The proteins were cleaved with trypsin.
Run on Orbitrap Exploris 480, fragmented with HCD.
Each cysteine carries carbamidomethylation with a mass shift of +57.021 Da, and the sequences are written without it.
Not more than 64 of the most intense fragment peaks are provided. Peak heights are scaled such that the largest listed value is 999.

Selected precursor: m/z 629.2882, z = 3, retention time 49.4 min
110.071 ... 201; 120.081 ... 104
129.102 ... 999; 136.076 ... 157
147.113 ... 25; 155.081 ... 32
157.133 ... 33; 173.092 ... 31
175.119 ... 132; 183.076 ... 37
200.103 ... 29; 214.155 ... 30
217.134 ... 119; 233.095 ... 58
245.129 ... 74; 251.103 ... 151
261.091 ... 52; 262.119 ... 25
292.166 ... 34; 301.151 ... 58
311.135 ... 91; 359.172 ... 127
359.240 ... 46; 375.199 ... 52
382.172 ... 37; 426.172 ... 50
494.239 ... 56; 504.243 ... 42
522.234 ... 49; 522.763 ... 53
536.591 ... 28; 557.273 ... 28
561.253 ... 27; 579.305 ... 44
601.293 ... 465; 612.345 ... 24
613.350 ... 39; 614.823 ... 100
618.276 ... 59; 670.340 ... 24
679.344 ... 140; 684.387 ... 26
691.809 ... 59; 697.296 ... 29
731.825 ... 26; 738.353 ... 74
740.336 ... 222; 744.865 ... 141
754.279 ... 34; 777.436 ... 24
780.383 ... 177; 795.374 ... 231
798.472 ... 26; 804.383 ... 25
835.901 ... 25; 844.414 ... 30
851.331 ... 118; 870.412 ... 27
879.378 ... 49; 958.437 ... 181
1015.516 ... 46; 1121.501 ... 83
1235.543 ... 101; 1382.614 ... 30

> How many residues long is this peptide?
15 residues in total.

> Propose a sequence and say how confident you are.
{"DYKPFNYYGHPEAER": "confident, 99%"}

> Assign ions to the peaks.
y5	601.293
y7	795.374
y12^2	740.336
immonium H	110.071
y8	958.437
immonium Y	136.076
a2	251.103
y1	175.119
PFN internal	359.172
PF-CO internal	217.134
immonium F	120.081
y10	1235.543
y9	1121.501
PF internal	245.129
y6	738.353
y10^2	618.276
b11^2	691.809
y5^2	301.151
y3	375.199
PFNY internal	522.234
b4	504.243
YK internal	292.166
b11	1382.614
y13^3	536.591
y9^2	561.253
y12-NH3^2	731.825
FN internal	262.119
y13^2	804.383